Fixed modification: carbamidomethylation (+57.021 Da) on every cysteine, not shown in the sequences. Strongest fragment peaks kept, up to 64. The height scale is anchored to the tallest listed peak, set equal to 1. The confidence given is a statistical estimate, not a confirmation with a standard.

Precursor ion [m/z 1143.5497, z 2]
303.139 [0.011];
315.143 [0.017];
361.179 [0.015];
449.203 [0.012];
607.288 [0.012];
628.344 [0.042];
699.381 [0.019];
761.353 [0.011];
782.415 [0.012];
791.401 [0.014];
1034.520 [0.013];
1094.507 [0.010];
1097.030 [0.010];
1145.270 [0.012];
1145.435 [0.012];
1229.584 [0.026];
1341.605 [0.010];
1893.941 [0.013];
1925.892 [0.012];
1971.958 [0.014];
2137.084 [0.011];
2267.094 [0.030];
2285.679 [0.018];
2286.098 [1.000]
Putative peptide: WQLTVATEQPELEGPPDGYR (confidence 90%)
Chemical formula: C102H152N26O34 | Theoretical neutral mass: 2285.0964 Da | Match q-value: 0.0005 | Protein's organism: Mus musculus | Residues whose order the peaks leave open: W1-Q2, L3-V5, T7-Q9, P10-E13, G14-P15, P16-R20
Ion assignments:
m/z 607.288: y5
m/z 761.353: y7
m/z 1229.584: y11
m/z 1971.958: y18
m/z 315.143: b2
m/z 628.344: b5
m/z 699.381: b6
m/z 782.415: b7-H2O
m/z 2286.098: prec

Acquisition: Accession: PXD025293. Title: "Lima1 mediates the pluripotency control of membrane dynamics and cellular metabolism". The sample comes from Mus musculus. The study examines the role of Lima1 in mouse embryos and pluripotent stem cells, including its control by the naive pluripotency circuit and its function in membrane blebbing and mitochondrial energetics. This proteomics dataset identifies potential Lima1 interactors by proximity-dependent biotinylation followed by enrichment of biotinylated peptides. Experimental condition: treatment: proximity-dependent biotinylation of Lima1 interactors; extract: anti-biotin antibody enrichment of biotinylated peptides. enzyme=trypsin. The instrument used was timsTOF Pro. Fragment peaks have been charge-reduced to 1+ wherever their charge could be determined.